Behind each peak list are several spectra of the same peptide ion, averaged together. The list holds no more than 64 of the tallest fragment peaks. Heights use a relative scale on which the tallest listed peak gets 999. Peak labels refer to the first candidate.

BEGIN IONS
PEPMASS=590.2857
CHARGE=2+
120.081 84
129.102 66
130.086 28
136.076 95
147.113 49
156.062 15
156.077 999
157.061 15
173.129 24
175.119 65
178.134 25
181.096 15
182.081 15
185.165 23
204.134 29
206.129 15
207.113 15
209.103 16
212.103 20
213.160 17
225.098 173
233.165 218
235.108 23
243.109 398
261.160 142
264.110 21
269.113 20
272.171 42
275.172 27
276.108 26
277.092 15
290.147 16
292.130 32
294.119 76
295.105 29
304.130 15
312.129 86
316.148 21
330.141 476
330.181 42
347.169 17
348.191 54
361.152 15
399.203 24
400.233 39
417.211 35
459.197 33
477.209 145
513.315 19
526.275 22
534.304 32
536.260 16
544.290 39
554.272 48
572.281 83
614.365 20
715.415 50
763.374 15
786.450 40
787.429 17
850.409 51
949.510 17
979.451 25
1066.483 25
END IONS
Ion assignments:
- 175.119: y1 +R
- 272.171: y2 +P
- 534.304: y4 +YV
- 763.374: y6 +ND
- 850.409: y7 +S
- 979.451: y8 +E
- 1066.483: y9 +S
- 173.129: a2
- 136.076: immonium Y
Interpretation: LSESNDYVPR
How sure: fairly confident
Modified residues: none; Chemical formula: C50H78N14O19; Calculated mass: 1178.5568 Da; Matched intensity: 8%; Bonds covered: 7 of 9; Protein: tRNA (guanine-N(7)-)-methyltransferase (trmB, P0A8I5); Position in protein: 201-210

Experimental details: Organism of origin: Escherichia coli. Fragmentation | HCD.